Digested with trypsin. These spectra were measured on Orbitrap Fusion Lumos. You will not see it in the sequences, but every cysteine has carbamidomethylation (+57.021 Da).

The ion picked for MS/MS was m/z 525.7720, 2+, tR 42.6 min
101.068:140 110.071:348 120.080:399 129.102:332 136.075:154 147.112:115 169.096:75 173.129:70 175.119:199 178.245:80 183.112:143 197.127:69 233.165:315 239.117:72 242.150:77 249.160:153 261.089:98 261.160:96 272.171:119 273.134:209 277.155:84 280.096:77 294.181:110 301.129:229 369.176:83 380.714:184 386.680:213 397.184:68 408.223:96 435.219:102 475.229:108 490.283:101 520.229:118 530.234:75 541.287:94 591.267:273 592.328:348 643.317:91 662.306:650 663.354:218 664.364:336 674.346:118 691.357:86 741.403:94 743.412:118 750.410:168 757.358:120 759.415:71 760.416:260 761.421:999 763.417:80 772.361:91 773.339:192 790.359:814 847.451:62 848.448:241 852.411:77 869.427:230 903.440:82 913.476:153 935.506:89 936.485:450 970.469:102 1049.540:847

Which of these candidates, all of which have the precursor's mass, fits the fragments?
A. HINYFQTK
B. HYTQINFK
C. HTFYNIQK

B
Compare the matched b and y ions: 2 for A, 10 for B and 3 for C.

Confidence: 0.99
Annotated peaks:
110.07	immonium H
120.08	immonium F
129.10	y1-H2O
136.08	immonium Y
147.11	y1
261.16	y4++
273.13	a2
277.16	y2-NH3
294.18	y2
301.13	b2
408.22	y3
530.23	b4
643.32	b5
750.41	y6
757.36	b6
913.48	y7